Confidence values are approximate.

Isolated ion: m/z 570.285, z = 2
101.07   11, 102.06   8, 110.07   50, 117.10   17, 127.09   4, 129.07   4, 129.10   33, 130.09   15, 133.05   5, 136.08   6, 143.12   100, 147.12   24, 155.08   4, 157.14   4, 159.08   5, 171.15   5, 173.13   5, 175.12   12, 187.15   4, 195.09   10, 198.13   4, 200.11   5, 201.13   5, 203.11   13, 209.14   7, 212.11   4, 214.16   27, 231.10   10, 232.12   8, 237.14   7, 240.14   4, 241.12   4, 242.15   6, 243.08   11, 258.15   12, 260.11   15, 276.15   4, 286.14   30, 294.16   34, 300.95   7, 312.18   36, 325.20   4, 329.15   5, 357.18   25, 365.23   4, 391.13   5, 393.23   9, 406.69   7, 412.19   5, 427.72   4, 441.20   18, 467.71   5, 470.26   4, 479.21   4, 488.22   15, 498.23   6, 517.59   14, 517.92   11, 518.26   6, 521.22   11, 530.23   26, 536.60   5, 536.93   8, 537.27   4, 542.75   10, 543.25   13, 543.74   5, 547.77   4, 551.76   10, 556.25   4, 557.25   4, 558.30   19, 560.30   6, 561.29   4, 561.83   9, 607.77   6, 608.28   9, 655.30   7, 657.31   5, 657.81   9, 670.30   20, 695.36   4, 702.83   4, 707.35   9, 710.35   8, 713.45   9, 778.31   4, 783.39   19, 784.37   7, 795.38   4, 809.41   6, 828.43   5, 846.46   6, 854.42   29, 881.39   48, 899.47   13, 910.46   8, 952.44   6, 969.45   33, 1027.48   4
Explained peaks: 175.12 (y1+ +R), 312.18 (y2+ +H), 556.25 (y4+ +ED), 670.30 (y5+ +N), 783.39 (y6+ +L), 854.42 (y7+ +A), 427.72 (y7++), 969.45 (y8+ +D), 286.14 (b2+ +(+57.02)-ID), 357.18 (b3+ +A), 143.12 (a1+), 258.15 (a2+), 102.06 (E immonium), 110.07 (H immonium)
Possible sequences:
1) (+57.02)-IDALNEDHR | 0.85
Cleavages seen: 7 of 8
Neutral mass: 1138.555 Da
Order not shown by the fragments: E6-D7

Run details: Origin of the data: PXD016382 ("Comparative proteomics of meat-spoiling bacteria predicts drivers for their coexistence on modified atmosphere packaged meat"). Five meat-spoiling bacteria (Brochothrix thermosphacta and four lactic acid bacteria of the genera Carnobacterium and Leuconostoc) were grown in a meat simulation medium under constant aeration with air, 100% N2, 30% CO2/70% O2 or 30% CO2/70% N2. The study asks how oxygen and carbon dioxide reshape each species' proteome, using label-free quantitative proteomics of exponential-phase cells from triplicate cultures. Recorded for this sample: material: bacterial cells; medium: meat simulation medium; time: exponential growth phase. Proteins were cut into peptides with trypsin. These are HCD spectra acquired on Q Exactive HF-X.